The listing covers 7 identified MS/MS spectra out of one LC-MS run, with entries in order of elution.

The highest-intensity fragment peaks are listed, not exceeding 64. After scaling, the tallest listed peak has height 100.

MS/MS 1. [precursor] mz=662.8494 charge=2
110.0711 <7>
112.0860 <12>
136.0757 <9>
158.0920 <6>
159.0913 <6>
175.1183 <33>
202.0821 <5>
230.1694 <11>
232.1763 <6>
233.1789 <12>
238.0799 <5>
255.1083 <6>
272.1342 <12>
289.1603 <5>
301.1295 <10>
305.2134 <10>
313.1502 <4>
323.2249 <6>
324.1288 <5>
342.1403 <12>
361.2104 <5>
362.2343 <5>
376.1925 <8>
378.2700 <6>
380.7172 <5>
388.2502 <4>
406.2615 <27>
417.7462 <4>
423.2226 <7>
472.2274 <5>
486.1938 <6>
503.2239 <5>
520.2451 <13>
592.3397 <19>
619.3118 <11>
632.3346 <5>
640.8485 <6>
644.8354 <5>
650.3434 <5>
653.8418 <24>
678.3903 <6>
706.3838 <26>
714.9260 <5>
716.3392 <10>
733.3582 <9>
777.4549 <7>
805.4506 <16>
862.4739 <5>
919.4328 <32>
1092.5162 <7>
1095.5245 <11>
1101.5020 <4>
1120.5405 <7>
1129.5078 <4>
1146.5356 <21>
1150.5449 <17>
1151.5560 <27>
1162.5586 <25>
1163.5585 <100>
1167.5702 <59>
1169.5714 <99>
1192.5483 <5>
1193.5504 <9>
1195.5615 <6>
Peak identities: [(175.1183, "y1"), (919.4328, "y8"), (406.2615, "b1"), (706.3838, "b3"), (653.8418, "precursor-H2O++"), (592.3397, "b2"), (805.4506, "b4"), (520.2451, "y5"), (112.0860, "immonium R-NH3"), (272.1342, "y2-NH3"), (619.3118, "y6"), (305.2134, "intact tag"), (716.3392, "y7-NH3"), (733.3582, "y7"), (376.1925, "y3"), (777.4549, "a4"), (378.2700, "a1"), (158.0920, "y1-NH3"), (678.3903, "a3"), (159.0913, "immonium W"), (862.4739, "b5"), (503.2239, "y5-NH3"), (289.1603, "y2")]
Best match: [TMTpro]-TWNVGSSNR 0.99

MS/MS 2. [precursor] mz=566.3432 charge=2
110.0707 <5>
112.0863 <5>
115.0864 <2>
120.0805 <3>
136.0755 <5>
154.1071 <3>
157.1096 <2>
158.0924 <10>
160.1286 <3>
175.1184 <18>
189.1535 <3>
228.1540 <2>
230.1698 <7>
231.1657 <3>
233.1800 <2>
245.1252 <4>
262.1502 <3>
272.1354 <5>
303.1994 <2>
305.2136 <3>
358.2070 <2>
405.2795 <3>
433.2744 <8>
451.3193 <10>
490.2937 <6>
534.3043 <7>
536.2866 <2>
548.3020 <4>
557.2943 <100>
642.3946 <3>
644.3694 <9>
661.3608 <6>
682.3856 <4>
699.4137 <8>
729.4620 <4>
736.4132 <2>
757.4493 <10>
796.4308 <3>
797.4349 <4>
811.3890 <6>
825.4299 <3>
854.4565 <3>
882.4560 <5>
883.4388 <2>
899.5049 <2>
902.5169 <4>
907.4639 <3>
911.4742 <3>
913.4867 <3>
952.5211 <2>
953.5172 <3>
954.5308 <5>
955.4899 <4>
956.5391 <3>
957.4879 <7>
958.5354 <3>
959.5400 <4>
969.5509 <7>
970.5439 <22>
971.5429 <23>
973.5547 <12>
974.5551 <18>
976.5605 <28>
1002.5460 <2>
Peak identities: [(175.1184, "y1"), (158.0924, "y1-NH3"), (757.4493, "b5"), (644.3694, "b4"), (699.4137, "y7"), (433.2744, "b1"), (490.2937, "b2"), (112.0863, "immonium R-NH3"), (245.1252, "y2-NH3"), (682.3856, "y7-NH3"), (729.4620, "a5"), (405.2795, "a1"), (262.1502, "y2"), (305.2136, "intact tag"), (642.3946, "y6"), (358.2070, "y3-NH3"), (157.1096, "y1-H2O")]
Best match: [TMTpro]-QGPGLLSR 0.99

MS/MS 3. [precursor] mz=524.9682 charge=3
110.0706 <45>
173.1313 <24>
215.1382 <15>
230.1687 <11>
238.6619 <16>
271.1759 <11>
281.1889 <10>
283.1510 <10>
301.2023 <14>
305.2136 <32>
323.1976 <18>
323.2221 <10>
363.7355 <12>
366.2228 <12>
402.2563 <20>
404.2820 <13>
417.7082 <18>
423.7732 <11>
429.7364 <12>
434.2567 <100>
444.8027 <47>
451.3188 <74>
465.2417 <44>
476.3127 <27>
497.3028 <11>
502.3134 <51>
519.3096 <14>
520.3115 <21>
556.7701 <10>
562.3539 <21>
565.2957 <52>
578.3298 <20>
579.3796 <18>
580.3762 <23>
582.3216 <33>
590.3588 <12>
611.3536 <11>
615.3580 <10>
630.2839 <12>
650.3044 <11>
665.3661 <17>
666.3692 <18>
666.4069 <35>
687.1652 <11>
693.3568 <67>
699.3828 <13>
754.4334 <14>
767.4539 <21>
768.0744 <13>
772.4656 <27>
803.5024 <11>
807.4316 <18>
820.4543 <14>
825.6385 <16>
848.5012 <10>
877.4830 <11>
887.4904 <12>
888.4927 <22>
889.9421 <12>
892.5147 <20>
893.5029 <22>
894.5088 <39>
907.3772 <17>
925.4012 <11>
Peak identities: [(434.2567, "b1"), (451.3188, "y1"), (693.3568, "b3"), (565.2957, "b2"), (666.4069, "y3"), (305.2136, "intact tag"), (562.3539, "y2-NH3"), (767.4539, "y4"), (579.3796, "y2"), (665.3661, "a3")]
Best match: [TMTpro]-EMQLTSQK[TMTpro] 0.99

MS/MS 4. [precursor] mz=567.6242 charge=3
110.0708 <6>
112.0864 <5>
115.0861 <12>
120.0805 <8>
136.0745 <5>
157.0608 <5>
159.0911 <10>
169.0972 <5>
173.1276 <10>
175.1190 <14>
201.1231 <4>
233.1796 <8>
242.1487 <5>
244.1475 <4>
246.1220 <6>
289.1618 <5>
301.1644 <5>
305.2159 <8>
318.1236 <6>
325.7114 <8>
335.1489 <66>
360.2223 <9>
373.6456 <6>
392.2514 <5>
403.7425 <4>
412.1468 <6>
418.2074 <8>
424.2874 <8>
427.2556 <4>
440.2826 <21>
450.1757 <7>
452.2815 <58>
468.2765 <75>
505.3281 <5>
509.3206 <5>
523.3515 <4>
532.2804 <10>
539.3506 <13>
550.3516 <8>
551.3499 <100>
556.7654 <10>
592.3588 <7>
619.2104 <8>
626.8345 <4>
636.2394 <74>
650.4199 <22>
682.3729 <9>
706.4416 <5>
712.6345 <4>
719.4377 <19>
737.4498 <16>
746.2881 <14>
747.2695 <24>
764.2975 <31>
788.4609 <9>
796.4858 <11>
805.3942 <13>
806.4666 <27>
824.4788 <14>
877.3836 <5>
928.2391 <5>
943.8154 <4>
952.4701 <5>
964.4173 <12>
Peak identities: [(551.3499, "b2"), (636.2394, "y5"), (335.1489, "y2"), (452.2815, "b1"), (764.2975, "y6"), (806.4666, "b5-H2O"), (747.2695, "y6-NH3"), (650.4199, "b3"), (719.4377, "b4-H2O"), (737.4498, "b4"), (746.2881, "y6-H2O"), (824.4788, "b5"), (175.1190, "y1"), (964.4173, "y8"), (796.4858, "a5"), (173.1276, "int(SL-CO)"), (305.2159, "intact tag"), (120.0805, "immonium F"), (619.2104, "y5-NH3"), (424.2874, "a1"), (450.1757, "y3"), (373.6456, "y6-H2O++"), (318.1236, "y2-NH3"), (112.0864, "immonium R-NH3"), (877.3836, "y7"), (242.1487, "int(LQ)"), (523.3515, "a2"), (201.1231, "int(SL)")]
Best match: [TMTpro]-FVVSSLQGEDC[Carbamidomethyl]R 0.99

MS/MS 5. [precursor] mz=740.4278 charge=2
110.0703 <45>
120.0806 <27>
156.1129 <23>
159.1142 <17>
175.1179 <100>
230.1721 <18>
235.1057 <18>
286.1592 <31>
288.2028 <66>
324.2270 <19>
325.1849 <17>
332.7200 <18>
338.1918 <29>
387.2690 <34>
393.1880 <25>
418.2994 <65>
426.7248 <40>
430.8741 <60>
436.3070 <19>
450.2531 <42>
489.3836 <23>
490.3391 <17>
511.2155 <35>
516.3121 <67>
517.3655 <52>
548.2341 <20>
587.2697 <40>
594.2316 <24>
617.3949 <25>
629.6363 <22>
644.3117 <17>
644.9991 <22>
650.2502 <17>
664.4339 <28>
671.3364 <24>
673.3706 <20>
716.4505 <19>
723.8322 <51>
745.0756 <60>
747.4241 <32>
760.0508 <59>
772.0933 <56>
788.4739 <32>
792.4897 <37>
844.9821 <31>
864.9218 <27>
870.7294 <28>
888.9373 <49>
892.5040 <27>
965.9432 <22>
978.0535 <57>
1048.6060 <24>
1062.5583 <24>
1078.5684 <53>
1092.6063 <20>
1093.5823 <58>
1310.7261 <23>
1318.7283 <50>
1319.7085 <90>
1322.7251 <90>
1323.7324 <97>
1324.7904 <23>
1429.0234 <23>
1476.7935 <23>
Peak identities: [(175.1179, "y1"), (516.3121, "y4"), (288.2028, "y2"), (418.2994, "b1"), (1093.5823, "b7"), (517.3655, "b2"), (792.4897, "b4"), (387.2690, "y3"), (664.4339, "b3"), (120.0806, "immonium F"), (1062.5583, "y9"), (671.3364, "y6-NH3")]
Best match: [TMTpro]-LVFQGDEVLR 0.99

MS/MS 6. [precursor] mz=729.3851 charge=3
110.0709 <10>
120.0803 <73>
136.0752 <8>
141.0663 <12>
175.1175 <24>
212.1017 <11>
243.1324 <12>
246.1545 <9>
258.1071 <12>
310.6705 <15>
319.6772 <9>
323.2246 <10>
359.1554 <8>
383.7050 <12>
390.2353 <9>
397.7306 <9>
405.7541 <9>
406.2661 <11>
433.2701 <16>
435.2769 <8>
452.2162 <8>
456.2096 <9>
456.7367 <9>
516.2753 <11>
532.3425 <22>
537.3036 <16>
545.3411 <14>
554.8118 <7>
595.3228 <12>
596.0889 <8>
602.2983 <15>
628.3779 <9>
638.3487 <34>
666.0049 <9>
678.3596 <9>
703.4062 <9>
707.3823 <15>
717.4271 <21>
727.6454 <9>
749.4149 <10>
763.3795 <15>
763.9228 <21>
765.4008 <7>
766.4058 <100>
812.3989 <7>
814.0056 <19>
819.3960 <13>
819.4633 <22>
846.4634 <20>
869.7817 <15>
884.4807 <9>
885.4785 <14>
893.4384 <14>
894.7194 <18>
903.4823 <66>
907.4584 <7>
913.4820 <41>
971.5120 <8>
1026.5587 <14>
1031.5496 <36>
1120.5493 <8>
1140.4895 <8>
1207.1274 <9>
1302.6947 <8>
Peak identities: [(766.4058, "b4"), (120.0803, "immonium F"), (903.4823, "y9"), (913.4820, "b5"), (1031.5496, "y10"), (638.3487, "b3"), (175.1175, "y1"), (717.4271, "y7"), (846.4634, "y8"), (537.3036, "b2"), (545.3411, "y5"), (1026.5587, "b6"), (885.4785, "y9-H2O"), (243.1324, "int(LE)"), (258.1071, "int(EQ)"), (516.2753, "y10++"), (406.2661, "b1"), (628.3779, "y6-H2O"), (246.1545, "y2"), (359.1554, "int(GEAT)")]
Best match: [TMTpro]-TMTQFLEQGEATLSVAR 0.99

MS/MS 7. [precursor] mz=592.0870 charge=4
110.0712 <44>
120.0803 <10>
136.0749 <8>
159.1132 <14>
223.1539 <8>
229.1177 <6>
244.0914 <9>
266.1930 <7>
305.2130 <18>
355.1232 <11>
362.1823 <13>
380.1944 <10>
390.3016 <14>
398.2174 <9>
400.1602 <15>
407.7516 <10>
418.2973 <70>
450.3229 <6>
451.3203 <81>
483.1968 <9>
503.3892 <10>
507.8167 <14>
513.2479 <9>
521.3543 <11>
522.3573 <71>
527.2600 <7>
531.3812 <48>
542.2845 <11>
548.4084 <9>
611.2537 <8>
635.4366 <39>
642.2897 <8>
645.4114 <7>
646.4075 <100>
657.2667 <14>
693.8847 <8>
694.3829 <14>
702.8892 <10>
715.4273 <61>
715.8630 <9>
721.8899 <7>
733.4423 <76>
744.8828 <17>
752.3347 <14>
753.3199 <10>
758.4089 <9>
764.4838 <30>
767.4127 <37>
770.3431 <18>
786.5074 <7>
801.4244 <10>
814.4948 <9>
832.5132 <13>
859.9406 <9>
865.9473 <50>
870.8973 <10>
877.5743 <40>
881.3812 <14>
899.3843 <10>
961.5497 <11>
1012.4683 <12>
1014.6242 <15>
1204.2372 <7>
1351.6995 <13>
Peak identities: [(646.4075, "b3"), (451.3203, "y1"), (733.4423, "b4"), (522.3573, "y2"), (418.2973, "b1"), (715.4273, "b4-H2O"), (865.9473, "b12++"), (531.3812, "b2"), (110.0712, "immonium H"), (877.5743, "y5"), (635.4366, "y3"), (767.4127, "y10++"), (764.4838, "y4"), (305.2130, "intact tag"), (744.8828, "b10++"), (1014.6242, "y6"), (400.1602, "int(DFH)"), (507.8167, "y6++"), (390.3016, "a1"), (694.3829, "y9-NH3++"), (1351.6995, "b9"), (832.5132, "b5"), (362.1823, "int(HLE-H2O)"), (961.5497, "b6"), (702.8892, "y9++"), (503.3892, "a2"), (120.0803, "immonium F"), (380.1944, "int(HLE)"), (801.4244, "b11++"), (513.2479, "int(DFHL)"), (814.4948, "b5-H2O"), (398.2174, "int(FHL)"), (758.4089, "y10-H2O++"), (244.0914, "int(QD)"), (693.8847, "y9-H2O++"), (527.2600, "int(FHLE)"), (229.1177, "int(LD)")]
Best match: [TMTpro]-LLDSVEQDFHLEIAK[TMTpro] 0.99

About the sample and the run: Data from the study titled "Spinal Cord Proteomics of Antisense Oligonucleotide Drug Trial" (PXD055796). In terms of species, the sample is from Homo sapiens. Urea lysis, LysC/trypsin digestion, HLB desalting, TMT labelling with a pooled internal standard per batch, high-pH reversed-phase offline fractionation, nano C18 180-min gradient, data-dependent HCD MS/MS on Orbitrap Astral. The protease used was trypsin. Fragmentation by HCD; spectra measured on Orbitrap Astral.